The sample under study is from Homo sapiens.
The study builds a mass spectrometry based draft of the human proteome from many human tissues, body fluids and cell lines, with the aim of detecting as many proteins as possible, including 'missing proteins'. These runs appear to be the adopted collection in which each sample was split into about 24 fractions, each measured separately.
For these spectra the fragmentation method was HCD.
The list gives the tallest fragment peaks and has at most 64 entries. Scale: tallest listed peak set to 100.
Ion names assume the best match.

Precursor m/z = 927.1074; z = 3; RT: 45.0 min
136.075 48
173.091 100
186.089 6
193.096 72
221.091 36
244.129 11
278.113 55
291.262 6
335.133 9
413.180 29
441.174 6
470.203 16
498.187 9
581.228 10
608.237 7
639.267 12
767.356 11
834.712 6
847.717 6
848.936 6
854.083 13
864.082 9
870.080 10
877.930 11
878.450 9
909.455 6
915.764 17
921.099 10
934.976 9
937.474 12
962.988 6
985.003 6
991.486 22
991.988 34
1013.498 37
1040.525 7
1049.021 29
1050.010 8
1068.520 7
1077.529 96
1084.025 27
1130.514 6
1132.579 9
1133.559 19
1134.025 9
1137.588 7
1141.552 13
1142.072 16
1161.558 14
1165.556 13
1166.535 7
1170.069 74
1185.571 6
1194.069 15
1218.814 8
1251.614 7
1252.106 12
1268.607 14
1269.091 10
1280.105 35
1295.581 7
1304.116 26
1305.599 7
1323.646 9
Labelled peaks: 173.091 y2+; 244.129 y3+; 639.267 y6+; 767.356 y7+; 937.474 y9+; 1137.588 y11+; 1323.646 y13+; 877.930 y17++; 985.003 y19++; 1013.498 y20++; 1049.021 y21++; 1077.529 y22++; 1141.552 y23++; 1170.069 y24++; 1251.614 y25++; 1280.105 y26++; 221.091 b2+; 278.113 b3+; 441.174 b4+; 498.187 b5+; 1268.607 b25++; 1304.116 b26++; 1040.525 y21-NH3++; 1068.520 y22-H2O++; 1132.579 y23-H2O++; 1161.558 y24-NH3++; 608.237 b6-H2O+; 1295.581 b26-NH3++; 193.096 a2+; 413.180 a4+; 470.203 a5+; 921.099 p-H2O+++; 136.075 imm(Y); 1252.106 y25++ 13C
Plausible peptides: {"GYGYGQGAGTLSTDKGESLGIKHEEAPG": "99%"}
Modifications: none; Molecular formula: C119H183N33O44; Cleavages seen: 16 of 27; Protein match: Cysteine and glycine-rich protein 1 (CSRP1, P21291); Location: 70-97; Protein's organism: Homo sapiens; Measured neutral mass: 2778.300 Da